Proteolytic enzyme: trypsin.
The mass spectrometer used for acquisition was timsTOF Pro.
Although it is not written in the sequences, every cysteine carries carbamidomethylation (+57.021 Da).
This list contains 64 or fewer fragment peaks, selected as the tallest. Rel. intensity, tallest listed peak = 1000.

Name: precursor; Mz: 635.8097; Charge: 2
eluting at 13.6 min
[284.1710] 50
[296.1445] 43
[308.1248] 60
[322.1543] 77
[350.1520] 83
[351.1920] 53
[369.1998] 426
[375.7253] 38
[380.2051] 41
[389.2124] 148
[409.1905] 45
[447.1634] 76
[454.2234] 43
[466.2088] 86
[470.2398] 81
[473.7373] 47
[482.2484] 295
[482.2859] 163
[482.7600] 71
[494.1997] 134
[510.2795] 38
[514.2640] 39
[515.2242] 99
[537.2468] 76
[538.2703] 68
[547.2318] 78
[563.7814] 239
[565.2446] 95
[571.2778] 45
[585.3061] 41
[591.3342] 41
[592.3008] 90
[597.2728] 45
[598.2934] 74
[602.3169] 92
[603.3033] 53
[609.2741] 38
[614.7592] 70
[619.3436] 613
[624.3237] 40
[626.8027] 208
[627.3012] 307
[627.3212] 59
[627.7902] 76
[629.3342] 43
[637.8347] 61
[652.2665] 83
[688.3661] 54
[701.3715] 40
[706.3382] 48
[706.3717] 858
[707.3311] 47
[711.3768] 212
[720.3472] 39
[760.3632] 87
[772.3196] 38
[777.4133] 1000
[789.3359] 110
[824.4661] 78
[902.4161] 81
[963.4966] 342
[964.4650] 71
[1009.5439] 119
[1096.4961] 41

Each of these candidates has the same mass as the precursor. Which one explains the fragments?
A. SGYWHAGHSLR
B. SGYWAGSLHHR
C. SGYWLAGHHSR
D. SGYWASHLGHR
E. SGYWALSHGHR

SGYWASHLGHR, listed as D. Looking at matched b and y ions, we get 9 for A, 11 for B, 9 for C, 17 for D and 13 for E.

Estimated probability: 99%
Marked peaks: 369.20 y3+; 482.29 y4+; 619.34 y5+; 706.37 y6+; 777.41 y7+; 389.21 y7++; 963.50 y8+; 482.25 y8++; 563.78 y9++; 592.30 y10++; 308.12 b3+; 494.20 b4+; 565.24 b5+; 652.27 b6+; 789.34 b7+; 902.42 b8+; 1096.50 b10+; 351.19 y3-H2O+; 602.32 y5-NH3+; 688.37 y6-H2O+; 380.21 y7-H2O++; 473.74 y8-NH3++; 547.23 b5-H2O+; 466.21 a4+; 537.25 a5+; 626.80 precursor-H2O++; 627.30 precursor-NH3++; 322.15 int YW-CO; 350.15 int YW